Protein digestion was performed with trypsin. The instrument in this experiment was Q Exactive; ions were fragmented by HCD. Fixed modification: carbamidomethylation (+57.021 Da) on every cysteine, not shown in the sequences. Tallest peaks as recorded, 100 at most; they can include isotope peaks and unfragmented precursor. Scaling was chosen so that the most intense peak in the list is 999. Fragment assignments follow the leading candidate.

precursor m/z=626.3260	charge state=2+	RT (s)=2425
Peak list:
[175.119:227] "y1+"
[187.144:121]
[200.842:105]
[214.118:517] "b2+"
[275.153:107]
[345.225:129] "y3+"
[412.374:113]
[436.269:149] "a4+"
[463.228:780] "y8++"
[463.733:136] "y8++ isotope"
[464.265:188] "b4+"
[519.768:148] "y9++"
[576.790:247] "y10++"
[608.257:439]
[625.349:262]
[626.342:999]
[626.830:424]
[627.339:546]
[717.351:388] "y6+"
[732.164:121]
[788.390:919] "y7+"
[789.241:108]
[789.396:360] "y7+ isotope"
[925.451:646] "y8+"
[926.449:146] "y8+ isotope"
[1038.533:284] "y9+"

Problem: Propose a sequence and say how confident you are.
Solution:
1. VNLHAENEGLR: almost certain, 99%

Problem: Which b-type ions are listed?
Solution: b2 and b4.

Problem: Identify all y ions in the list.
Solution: y1, y3, y6, y7, y8, y9 and y10.

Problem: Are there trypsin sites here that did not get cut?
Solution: No site was missed.